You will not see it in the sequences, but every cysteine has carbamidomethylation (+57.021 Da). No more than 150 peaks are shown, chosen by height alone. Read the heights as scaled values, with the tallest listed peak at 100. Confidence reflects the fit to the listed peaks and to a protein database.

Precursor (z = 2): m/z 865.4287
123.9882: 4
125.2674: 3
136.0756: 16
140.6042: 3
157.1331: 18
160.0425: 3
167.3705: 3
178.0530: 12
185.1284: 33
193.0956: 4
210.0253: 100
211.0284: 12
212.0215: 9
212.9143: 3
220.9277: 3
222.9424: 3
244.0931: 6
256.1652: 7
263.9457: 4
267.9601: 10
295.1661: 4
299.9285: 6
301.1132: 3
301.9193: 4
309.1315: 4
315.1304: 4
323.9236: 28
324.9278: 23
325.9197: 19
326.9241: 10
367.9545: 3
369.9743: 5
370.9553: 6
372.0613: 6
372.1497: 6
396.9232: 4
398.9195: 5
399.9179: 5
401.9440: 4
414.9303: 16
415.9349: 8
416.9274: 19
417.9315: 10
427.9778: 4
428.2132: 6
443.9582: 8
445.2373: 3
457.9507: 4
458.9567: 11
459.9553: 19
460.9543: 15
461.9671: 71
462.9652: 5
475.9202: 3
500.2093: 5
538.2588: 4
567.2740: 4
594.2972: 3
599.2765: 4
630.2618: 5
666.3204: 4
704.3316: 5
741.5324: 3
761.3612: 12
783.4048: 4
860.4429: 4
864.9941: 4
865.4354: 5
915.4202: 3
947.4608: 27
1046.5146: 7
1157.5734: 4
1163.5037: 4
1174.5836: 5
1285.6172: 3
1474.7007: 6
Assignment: LAAGDQQVSVGHNTGYL
Probability correct: 0.99
Modifications: none
Formula: C74H116N22O26
Backbone bonds with an ion: 11 of 16
Protein: Metallo-beta-lactamase family protein-like protein (LtaPh_2308000, A0A640KI35)
Observed mass: 1728.843 Da
Residues the ladder does not order: L1-A2, G4-D5, N13-G15, Y16-L17
Peak assignments:
- immonium Y, 136.0756
- a_2, 157.1331
- b_2, 185.1284
- int. AGD, 244.0931
- b_3, 256.1652
- y_2, 295.1661
- int. GDQ, 301.1132
- int. GHN, 309.1315
- int. AAGD, 315.1304
- int. DQQ, 372.1497
- b_5, 428.2132
- b_6-H2O, 538.2588
- y_5, 567.2740
- b_7-H2O, 666.3204
- y_6, 704.3316
- y_7, 761.3612
- b_8, 783.4048
- y_8, 860.4429
- y_9, 947.4608
- y_10, 1046.5146
- y_11-NH3, 1157.5734
- y_11, 1174.5836
- y_12-NH3, 1285.6172
- y_14, 1474.7007

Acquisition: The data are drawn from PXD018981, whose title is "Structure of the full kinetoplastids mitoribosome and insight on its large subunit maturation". Organisms in this study: Leishmania tarentolae and Trypanosoma cruzi cruzi. Enzyme used for proteolysis: trypsin. How were the spectra acquired? On Q Exactive, using HCD.